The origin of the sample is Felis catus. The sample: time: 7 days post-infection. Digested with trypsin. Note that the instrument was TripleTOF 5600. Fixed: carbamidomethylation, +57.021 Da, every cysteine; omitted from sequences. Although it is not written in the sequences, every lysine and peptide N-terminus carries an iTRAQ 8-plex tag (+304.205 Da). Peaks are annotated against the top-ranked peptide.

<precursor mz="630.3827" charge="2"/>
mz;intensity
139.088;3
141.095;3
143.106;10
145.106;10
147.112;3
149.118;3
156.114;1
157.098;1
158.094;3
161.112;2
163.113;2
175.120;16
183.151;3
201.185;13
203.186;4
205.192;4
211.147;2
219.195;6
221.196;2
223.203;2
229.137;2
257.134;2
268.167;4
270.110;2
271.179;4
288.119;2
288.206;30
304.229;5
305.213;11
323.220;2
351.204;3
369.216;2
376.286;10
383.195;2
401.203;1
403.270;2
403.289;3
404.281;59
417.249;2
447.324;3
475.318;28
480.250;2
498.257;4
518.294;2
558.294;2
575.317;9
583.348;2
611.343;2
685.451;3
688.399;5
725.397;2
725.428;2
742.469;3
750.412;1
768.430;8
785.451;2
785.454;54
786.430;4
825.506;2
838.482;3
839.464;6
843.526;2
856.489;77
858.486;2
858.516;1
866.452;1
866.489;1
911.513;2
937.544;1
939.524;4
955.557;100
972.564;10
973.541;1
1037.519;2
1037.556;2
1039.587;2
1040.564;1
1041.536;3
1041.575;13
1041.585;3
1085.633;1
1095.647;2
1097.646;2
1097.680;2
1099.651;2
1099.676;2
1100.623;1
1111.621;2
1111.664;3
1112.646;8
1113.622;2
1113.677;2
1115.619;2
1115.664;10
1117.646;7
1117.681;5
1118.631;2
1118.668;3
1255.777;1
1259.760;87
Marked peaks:
175.120  y1 +R
288.206  y2 +L
417.249  y3 +E
518.294  y4 +T
575.317  y5 +G
688.399  y6 +L
785.451  y7 +P
856.489  y8 +A
404.281  b1 +V
475.318  b2 +A
685.451  b4 +PL
742.469  b5 +G
843.526  b6 +T
972.564  b7 +E
1085.633  b8 +L
158.094  y1-NH3
271.179  y2-NH3
558.294  y5-NH3
768.430  y7-NH3
838.482  y8-H2O
839.464  y8-NH3
825.506  b6-H2O
376.286  a1
447.324  a2
1259.760  precursor
268.167  PLG internal
270.110  GTE-H2O internal
288.119  GTE internal
369.216  PLGT internal
401.203  LGTE internal
498.257  PLGTE internal
611.343  PLGTEL internal
305.213  intact tag
Leading candidate: VAPLGTELR 99%
Monoisotopic mass: 1258.7552 Da; Matched intensity: 53%; Cleavages seen: 8 of 8; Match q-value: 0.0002; Protein match: Apolipoprotein A-I (APOA1, A0ABI7YH13); Protein positions: 192-200; Neutral mass: 1258.751 Da; Order not shown by the fragments: none